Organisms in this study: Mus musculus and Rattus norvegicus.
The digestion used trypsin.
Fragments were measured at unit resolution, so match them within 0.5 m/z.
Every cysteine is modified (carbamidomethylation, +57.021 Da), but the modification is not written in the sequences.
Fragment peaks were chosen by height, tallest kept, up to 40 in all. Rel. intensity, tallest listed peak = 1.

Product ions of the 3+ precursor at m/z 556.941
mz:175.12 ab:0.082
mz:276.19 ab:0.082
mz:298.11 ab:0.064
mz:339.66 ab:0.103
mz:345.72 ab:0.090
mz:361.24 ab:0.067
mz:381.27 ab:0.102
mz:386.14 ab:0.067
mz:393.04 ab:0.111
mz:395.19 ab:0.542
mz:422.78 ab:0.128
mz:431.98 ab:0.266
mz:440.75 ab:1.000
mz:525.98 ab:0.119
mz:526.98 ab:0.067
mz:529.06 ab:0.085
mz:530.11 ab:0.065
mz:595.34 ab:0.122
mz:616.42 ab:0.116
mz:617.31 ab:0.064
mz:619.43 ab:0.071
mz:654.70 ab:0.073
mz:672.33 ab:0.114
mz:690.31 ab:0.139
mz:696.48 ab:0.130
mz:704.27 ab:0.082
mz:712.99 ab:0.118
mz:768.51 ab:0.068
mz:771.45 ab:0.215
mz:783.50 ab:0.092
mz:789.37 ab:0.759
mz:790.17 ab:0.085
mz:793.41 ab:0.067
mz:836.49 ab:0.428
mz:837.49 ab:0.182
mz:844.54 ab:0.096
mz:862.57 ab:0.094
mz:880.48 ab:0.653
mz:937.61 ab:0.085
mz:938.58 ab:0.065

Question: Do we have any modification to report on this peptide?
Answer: No, there is none to report.

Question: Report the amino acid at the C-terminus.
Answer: Arginine (R)

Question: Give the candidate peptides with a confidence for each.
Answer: EHHAGSAVPSTYAVSR (very high)

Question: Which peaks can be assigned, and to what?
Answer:
- y1 +R, 175.12
- y3 +VS, 361.24
- y5 +YA, 595.34
- y5^2+, 298.11
- y6 +T, 696.48
- y7 +S, 783.50
- y8 +P, 880.48
- y8^2+, 440.75
- y10^2+ +AV, 525.98
- b7, 690.31
- b7^2+, 345.72
- b8 +V, 789.37
- b8^2+, 395.19
- b13^2+, 654.70
- b14^2+ +V, 704.27
- y8-18^2+, 431.98
- b7-18, 672.33
- b11-18^2+, 529.06
- b8 isotope, 790.17

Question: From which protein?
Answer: F-box only protein 41 (Fbxo41, Q6NS60, Mus musculus), residues 377 to 392.